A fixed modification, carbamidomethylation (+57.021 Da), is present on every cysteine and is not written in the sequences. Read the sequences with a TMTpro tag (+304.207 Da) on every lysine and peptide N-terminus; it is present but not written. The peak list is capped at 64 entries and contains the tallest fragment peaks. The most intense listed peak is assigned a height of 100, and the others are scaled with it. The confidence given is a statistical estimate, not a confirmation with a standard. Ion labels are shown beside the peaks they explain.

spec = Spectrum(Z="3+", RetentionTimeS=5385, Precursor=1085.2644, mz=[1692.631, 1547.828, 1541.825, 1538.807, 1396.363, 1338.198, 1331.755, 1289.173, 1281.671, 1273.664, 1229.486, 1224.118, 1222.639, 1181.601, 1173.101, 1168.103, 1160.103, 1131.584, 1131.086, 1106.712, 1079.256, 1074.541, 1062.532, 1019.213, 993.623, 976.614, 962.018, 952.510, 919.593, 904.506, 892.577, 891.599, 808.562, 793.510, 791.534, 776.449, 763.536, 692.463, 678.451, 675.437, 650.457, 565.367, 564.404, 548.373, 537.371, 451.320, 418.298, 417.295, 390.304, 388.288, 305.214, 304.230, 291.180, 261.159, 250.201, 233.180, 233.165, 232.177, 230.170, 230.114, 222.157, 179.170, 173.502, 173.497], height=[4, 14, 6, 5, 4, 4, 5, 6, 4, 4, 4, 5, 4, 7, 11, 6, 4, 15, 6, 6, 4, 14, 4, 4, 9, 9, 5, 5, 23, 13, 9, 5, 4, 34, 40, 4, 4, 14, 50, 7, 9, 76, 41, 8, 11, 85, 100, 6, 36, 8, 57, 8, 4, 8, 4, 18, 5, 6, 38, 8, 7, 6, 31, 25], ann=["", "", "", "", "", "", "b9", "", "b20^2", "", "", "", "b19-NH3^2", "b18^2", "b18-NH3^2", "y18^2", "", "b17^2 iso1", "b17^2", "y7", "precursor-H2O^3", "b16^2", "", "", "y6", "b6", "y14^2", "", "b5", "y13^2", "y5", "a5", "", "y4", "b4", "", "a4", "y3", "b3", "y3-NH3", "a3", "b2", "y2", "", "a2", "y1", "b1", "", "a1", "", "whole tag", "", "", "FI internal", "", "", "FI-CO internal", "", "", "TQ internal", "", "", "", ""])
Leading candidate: LFILQGPEEDREAESELTVTQLK
Assignment confidence: 99%
Molecular formula: C132[13C]14H239N31[15N]4O47
Cleavages seen: 15 of 22
Protein's organism: Rattus norvegicus
Order not shown by the fragments: P7-E9, R11-E16

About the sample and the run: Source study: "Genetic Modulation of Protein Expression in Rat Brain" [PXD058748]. Organism: Rattus norvegicus. Recorded for this sample: material: whole brain. Digestion protease: trypsin. Spectra from Orbitrap Fusion, fragmentation method HCD.